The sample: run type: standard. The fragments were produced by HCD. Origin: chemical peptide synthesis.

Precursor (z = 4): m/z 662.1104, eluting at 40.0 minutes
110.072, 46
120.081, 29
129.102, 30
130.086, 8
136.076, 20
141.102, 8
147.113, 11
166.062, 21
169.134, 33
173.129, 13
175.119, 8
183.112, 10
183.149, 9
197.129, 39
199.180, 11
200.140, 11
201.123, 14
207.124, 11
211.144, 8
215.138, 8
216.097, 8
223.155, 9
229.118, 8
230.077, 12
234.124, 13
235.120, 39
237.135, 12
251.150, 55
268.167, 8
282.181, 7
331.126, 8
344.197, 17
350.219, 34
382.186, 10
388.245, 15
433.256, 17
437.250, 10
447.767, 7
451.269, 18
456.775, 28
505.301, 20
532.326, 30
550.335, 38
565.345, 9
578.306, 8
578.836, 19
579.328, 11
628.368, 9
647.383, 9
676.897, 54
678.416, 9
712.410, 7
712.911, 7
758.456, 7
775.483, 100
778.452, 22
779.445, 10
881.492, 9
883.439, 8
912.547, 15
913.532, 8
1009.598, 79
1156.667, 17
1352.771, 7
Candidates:
* IHVTVLDTNDNAPVFPHPIYRVK, 99%
Precursor mass error: -0.0 ppm
Labelled peaks: 147.113: y1, 565.345: y4, 775.483: y6, 388.245: y6^2, 912.547: y7, 456.775: y7^2, 1009.598: y8, 505.301: y8^2, 1156.667: y9, 578.836: y9^2, 628.368: y10^2, 1352.771: y11, 676.897: y11^2, 712.410: y12^2, 251.150: b2, 350.219: b3, 451.269: b4, 550.335: b5, 778.452: b7, 129.102: y1-18, 130.086: y1-17, 758.456: y6-17, 433.256: b4-18, 532.326: b5-18, 223.155: a2, 169.134: internal-PV-28, 173.129: internal-VT-28, 183.112: internal-VT-18, 183.149: internal-PI-28, 197.129: internal-PV, 201.123: internal-VT, 207.124: internal-PH-28, 211.144: internal-PI, 216.097: internal-TN, 229.118: internal-LD, 230.077: internal-ND, 235.120: internal-PH, 237.135: internal-HV, 268.167: internal-APV, 331.126: internal-DTN, 344.197: internal-PVF, 382.186: internal-FPH, 437.250: internal-HVTV, 578.306: internal-PVFPH, 110.072: imm H, 120.081: imm F, 136.076: imm Y, 712.911: y12^2+i